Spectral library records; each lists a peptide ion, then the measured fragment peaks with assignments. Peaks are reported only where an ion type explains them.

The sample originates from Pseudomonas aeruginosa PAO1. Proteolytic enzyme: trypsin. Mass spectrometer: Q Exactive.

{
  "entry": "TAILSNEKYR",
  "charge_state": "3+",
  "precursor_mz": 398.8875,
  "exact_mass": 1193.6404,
  "peakList": [[86.097,1000,"immonium L/I"],[145.097,715,"a2"],[796.394,510,"y6"],[455.243,406,"y7^2+"],[173.092,317,"b2"],[199.180,250,"int IL-CO"],[84.081,205,"immonium K-NH3"],[909.478,194,"y7"],[157.134,172,"int AI-CO"],[511.785,151,"y8^2+"],[136.076,127,"immonium Y"],[709.363,121,"y5"],[175.119,116,"y1"],[227.175,102,"int IL"],[84.045,94,"immonium E-H2O"],[185.128,91,"int AI"],[466.277,79,"y3"],[595.316,62,"y4"],[779.367,58,"y6-NH3"],[446.237,55,"y7-H2O^2+"],[338.184,53,"y2"],[355.184,50,"y5^2+"],[201.123,43,"int LS"],[547.304,34,"y9^2+"],[102.055,33,"immonium E"],[389.697,30,"y6-H2O^2+"],[892.454,28,"y7-NH3"],[692.336,27,"y5-NH3"]]
}
How sure: high

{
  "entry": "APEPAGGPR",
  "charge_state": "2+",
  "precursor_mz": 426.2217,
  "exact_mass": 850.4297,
  "peakList": [[554.305,1000,"y6"],[70.066,587,"immonium P"],[169.097,458,"b2"],[141.102,447,"a2"],[227.102,431,"int PE"],[277.656,418,"y6^2+"],[298.139,255,"b3"],[199.108,227,"int PE-CO"],[390.703,207,"y8^2+"],[386.214,183,"y4"],[683.344,177,"y7"],[175.119,143,"y1"],[102.055,83,"immonium E"],[457.252,75,"y5"]]
}
How sure: high